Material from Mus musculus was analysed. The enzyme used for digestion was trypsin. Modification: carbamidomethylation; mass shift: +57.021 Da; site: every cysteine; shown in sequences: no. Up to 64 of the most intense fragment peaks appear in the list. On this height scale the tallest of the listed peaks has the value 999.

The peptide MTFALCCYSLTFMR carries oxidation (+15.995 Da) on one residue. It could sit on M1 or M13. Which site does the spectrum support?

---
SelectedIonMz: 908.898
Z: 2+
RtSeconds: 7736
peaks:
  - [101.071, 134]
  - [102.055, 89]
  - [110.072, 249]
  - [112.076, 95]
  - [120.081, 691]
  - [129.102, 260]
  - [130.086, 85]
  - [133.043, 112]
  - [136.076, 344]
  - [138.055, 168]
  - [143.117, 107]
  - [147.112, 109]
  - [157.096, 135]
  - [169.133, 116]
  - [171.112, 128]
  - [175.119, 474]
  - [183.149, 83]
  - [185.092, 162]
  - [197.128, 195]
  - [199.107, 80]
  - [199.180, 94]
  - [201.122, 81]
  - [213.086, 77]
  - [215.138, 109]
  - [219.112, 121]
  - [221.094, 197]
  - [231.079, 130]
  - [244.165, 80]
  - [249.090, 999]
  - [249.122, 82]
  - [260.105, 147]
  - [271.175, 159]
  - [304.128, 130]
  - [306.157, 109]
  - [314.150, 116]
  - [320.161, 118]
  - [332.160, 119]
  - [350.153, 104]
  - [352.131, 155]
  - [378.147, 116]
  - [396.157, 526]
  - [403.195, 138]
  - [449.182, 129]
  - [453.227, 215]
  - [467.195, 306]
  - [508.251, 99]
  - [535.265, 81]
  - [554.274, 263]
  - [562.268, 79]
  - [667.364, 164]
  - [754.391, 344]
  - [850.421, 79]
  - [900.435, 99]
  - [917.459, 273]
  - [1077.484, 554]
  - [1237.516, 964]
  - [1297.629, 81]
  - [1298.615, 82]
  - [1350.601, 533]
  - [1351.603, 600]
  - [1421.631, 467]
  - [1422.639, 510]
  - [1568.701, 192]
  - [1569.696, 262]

Answer: M1 (M[Oxidation]TFALCCYSLTFMR). b2 at 249.090, y8 at 1077.484 and y9 at 1237.516 can be matched with the modification on M1, but not with it on M13.

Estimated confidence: near certain, 99%
Annotation:
ion	m/z
b2	249.09
y9	1237.52
Imm-F	120.08
y10 iso1	1351.60
y8	1077.48
y10	1350.60
b3	396.16
y11 iso1	1422.64
y1	175.12
y11	1421.63
Imm-Y	136.08
y6	754.39
b4	467.20
y7	917.46
y4	554.27
y12 iso1	1569.70
y3	453.23
a2	221.09
int. LT-H2O	197.13
y12	1568.70
y5	667.36
b2-CH4SO	185.09
b4-CH4SO	403.20
b2-H2O	231.08
b4-H2O	449.18
int. FA	219.11
b3-CH4SO	332.16
int. TFA	320.16
b3-H2O	378.15
Imm-C(cam)	133.04
int. LT	215.14
y2	306.16
y7-NH3	900.44
int. TF	249.12
int. SL	201.12
b5-H2O	562.27